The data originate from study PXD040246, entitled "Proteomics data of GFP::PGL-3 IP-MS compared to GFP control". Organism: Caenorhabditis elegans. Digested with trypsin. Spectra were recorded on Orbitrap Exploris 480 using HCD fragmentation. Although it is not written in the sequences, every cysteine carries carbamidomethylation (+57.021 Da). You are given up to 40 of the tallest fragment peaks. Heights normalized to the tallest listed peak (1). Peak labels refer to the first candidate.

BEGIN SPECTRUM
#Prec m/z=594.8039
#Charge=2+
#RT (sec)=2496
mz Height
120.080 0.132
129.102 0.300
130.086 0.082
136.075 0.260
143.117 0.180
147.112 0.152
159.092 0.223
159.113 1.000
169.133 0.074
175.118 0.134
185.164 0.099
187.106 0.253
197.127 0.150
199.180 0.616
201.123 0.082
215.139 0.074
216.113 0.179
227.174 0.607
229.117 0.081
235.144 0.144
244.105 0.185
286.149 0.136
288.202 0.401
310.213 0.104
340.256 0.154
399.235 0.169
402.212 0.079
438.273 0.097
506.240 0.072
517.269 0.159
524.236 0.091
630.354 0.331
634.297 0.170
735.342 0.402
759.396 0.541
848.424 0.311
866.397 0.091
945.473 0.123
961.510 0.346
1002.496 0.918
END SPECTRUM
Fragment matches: y1 +R = 175.118; y2 +I = 288.202; y4 +ND = 517.269; y5 +I = 630.354; y6 +E = 759.396; y7 +W = 945.473; y8 +G = 1002.496; b2 +SV = 187.106; a2 = 159.113; internal DI-CO = 201.123; internal GW-CO = 216.113; internal DI = 229.117; internal GW = 244.105; imm(W) = 159.092
Best hit: SVGWEINDIR
Posterior probability: 99%
Formula: C52H81N15O17
Theoretical neutral mass: 1187.5935 Da
Share of listed intensity explained: 48%
Bonds covered: 7 of 9
Source protein: Polycomb protein mes-6 (mes-6, Q9GYS1)
Observed mass: 1187.593 Da
Residues whose order the peaks leave open: S1-V2, N7-D8